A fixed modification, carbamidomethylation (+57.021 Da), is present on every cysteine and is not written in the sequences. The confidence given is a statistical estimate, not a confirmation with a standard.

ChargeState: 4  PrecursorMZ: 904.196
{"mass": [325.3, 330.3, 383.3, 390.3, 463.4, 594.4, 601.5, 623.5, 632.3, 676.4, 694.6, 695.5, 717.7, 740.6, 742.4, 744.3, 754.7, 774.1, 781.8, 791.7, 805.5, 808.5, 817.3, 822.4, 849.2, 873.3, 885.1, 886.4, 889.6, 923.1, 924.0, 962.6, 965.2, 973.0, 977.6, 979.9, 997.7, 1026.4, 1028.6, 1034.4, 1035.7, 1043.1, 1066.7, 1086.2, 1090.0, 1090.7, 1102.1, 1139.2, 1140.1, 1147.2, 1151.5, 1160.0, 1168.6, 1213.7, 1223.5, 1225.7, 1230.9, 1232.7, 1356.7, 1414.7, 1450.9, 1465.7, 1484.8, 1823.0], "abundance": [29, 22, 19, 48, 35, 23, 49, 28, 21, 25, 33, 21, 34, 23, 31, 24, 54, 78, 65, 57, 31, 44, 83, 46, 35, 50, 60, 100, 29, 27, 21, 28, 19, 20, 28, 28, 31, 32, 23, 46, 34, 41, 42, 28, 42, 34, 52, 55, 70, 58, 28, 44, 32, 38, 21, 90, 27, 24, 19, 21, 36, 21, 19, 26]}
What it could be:
* LGSTADASEFENKEPYDVLIVGGGPASGSAAIYTAR (confidence 90%)
Modifications: none
Chemical formula: C158H245N41O56
Theoretical neutral mass: 3612.7584 Da
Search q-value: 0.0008
Neutral mass: 3612.755 Da
Order not fixed by the main ion series: L1-T4, A5-E14, P15-V18, P25-S29, I32-R36
Marked peaks:
- 623.5: y5
- 694.6: y6
- 383.3: y7^2+
- 1086.2: y32^3+
- 740.6: b14^2+
- 977.6: b18^2+
- 1034.4: b19^2+
- 1090.7: b20^2+
- 1140.1: b21^2+
- 1168.6: b22^2+
- 1225.7: b24^2+
- 330.3: y3-NH3

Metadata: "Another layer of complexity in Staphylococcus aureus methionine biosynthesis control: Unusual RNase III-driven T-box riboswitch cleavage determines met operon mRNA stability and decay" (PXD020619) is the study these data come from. Taxon: Staphylococcus aureus subsp. aureus str. Newman. The sample: strain: Newman; material: cells; medium: chemically defined medium without methionine; treatment: methionine addition after methionine deprivation; dose: 10 mM methionine. The digesting enzyme was trypsin. The fragment scans are low resolution (about ±0.5 m/z).